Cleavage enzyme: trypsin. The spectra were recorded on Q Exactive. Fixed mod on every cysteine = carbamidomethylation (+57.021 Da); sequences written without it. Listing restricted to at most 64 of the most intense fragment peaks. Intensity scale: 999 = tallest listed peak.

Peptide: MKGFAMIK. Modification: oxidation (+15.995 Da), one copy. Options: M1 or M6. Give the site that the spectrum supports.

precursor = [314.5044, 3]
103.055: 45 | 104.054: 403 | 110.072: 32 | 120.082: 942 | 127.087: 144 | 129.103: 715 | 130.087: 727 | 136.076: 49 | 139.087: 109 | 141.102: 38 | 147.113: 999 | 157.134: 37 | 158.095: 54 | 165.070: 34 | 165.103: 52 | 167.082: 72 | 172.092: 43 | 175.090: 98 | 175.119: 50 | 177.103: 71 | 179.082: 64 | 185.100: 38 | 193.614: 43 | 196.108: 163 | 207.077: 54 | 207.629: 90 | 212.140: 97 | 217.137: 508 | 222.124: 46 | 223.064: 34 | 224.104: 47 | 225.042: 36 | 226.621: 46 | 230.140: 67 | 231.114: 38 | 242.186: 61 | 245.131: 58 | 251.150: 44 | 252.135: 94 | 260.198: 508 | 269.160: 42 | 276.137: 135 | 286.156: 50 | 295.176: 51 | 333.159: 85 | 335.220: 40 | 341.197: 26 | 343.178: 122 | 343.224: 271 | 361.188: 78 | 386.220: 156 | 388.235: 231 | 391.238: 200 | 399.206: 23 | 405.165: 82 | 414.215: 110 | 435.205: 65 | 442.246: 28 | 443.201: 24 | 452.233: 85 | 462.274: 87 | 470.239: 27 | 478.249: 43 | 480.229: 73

Result: site M1, M[Oxidation]KGFAMIK. Judged by b2 at 276.137, y3 at 391.238 and y4 at 462.274, the fit is to M1 and not to M6.

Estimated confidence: confident
Peak assignments:
ion	m/z
imm(M)	104.054
imm(F)	120.082
y1-18	129.103
y1-17	130.087
y1	147.113
b3^2	167.082
b2-64	212.140
MI-28 internal	217.137
y2-18	242.186
MI internal	245.131
y2	260.198
b3-64	269.160
b2	276.137
b3	333.159
y3	391.238
a4	452.233
y4	462.274
b4	480.229